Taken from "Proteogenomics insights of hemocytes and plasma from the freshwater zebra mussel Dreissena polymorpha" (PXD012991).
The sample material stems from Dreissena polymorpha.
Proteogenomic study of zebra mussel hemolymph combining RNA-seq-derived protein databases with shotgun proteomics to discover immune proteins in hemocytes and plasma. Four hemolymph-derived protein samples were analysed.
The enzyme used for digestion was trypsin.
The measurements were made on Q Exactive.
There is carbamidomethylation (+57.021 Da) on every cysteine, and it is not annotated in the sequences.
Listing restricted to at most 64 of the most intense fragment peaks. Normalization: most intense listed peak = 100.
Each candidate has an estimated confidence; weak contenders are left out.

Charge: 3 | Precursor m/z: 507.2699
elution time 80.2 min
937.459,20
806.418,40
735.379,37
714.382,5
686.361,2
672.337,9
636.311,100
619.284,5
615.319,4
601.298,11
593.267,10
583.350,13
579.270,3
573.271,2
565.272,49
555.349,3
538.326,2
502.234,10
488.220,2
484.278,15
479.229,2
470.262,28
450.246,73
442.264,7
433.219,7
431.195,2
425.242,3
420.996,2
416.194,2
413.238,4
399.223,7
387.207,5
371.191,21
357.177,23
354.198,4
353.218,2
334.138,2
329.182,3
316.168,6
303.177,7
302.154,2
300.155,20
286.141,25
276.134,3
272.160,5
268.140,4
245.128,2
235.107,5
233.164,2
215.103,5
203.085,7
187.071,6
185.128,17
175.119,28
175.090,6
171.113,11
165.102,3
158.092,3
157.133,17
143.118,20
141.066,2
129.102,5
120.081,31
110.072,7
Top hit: IAVDAIMAVADFQR
Confidence: 0.99
Modified residues: none
Calculated mass: 1518.7864 Da
Intensity explained: 81%
Bonds covered: 11 of 13
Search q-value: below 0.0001
Protein: T-complex protein 1 subunit epsilon (DPMN_078867, A0A9D3YRZ6)
Protein's organism: Dreissena polymorpha
Precursor neutral mass: 1518.788 Da
Residues whose order the peaks leave open: I1-A2, V3-D4
Assigned peaks:
937.459,20 "y8"
806.418,40 "y7"
735.379,37 "y6"
714.382,5 "b7"
686.361,2 "?"
672.337,9 "?"
636.311,100 "y5"
619.284,5 "y5-NH3"
615.319,4 "?"
601.298,11 "?"
593.267,10 "?"
583.350,13 "b6"
579.270,3 "?"
573.271,2 "?"
565.272,49 "y4"
555.349,3 "a6"
538.326,2 "?"
502.234,10 "?"
488.220,2 "?"
484.278,15 "?"
479.229,2 "?"
470.262,28 "b5"
450.246,73 "y3"
442.264,7 "a5"
433.219,7 "y3-NH3"
431.195,2 "internal DAIM"
425.242,3 "?"
420.996,2 "?"
416.194,2 "?"
413.238,4 "?"
399.223,7 "b4"
387.207,5 "internal AIMA"
371.191,21 "?"
357.177,23 "internal AVDA"
354.198,4 "?"
353.218,2 "?"
334.138,2 "internal ADF"
329.182,3 "?"
316.168,6 "internal AIM"
303.177,7 "y2"
302.154,2 "internal MAV"
300.155,20 "internal DAI"
286.141,25 "internal AVD"
276.134,3 "internal FQ"
272.160,5 "?"
268.140,4 "?"
245.128,2 "?"
235.107,5 "?"
233.164,2 "?"
215.103,5 "internal VD"
203.085,7 "internal MA"
187.071,6 "internal DA"
185.128,17 "b2"
175.119,28 "y1"
175.090,6 "internal MA-CO"
171.113,11 "internal AV"
165.102,3 "?"
158.092,3 "y1-NH3"
157.133,17 "a2"
143.118,20 "internal AV-CO"
141.066,2 "?"
129.102,5 "?"
120.081,31 "immonium F"
110.072,7 "?"